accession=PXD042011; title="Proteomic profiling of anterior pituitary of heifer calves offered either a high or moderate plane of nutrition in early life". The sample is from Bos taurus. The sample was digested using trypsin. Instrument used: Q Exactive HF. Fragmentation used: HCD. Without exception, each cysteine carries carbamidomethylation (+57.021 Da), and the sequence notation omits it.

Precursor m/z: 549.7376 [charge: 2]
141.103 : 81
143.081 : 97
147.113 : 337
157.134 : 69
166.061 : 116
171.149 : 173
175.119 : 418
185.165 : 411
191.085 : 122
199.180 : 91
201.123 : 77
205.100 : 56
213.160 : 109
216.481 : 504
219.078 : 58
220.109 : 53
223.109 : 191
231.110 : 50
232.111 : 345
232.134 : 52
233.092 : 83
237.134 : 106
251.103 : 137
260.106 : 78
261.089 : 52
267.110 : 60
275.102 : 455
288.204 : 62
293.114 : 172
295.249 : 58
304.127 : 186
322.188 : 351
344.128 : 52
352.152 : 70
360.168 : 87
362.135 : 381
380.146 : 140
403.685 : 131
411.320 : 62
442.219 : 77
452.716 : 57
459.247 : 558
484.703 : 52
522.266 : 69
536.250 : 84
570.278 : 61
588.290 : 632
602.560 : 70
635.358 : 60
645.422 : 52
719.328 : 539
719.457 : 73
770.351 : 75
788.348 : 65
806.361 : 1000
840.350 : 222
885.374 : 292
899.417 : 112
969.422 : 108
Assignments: 147.113 = y1 +K, 719.328 = y5, 360.168 = y5++, 251.103 = b2 +SY, 380.146 = b3 +E, 233.092 = b2-H2O, 362.135 = b3-H2O, 223.109 = a2, 352.152 = a3
Match: SYECFQHK
Confidence in the match: likely